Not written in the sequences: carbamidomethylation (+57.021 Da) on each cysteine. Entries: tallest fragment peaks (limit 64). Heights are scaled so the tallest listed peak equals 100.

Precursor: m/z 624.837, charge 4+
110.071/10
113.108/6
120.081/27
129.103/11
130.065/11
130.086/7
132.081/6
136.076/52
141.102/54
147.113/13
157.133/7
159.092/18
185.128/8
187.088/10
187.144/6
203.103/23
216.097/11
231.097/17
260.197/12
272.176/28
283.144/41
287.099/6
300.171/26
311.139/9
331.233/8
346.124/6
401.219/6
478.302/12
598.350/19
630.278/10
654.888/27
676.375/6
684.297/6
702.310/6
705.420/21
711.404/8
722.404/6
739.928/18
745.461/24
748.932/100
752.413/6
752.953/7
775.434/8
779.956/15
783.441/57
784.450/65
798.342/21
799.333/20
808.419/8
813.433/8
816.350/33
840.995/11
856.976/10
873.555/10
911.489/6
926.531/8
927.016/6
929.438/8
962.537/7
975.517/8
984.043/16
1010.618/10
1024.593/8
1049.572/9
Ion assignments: imm. H (110.071), imm. F (120.081), y1-H2O+ (129.103), y1-NH3+ (130.086), y1+ (147.113), LA-CO internal (157.133), imm. W (159.092), LA internal (185.128), TE-CO internal (203.103), TE internal (231.097), y2+ (260.197), a2+ (272.176), DGN internal (287.099), b2+ (300.171), y3+ (331.233), TED internal (346.124), b3+ (401.219), y4+ (478.302), y11++ (598.350), y12++ (654.888), b6-H2O+ (684.297), b6+ (702.310), y13++ (705.420), y14-H2O++ (739.928), y7+ (745.461), y14++ (748.932), y15++ (784.450), b7-H2O+ (798.342), b7-NH3+ (799.333), b7+ (816.350), y16++ (840.995), y8+ (873.555), y18++ (926.531), b8+ (929.438), y19-NH3++ (975.517), y19++ (984.043), y9+ (1010.618)
Interpretation: IWTEDGNLASTLGQHKGPIFALK [leaning, 70%]; alternatively IWTEN[+0.9840]GNLASTLGQHKGPIFALK [doubtful, 20%]
More than one peptide fits the precursor and some of the fragments.
Precursor neutral mass: 2495.319 Da

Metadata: The sample is from Homo sapiens. Sample details: extract: whole proteome; method: triplex SILAC (light/medium/heavy), basic reversed-phase fractionation, Q Exactive; silac mix: light DMSO, medium lenalidomide 1 uM, heavy lenalidomide 10 uM; fraction: 03. The digesting enzyme was trypsin. Method used for fragmentation: HCD.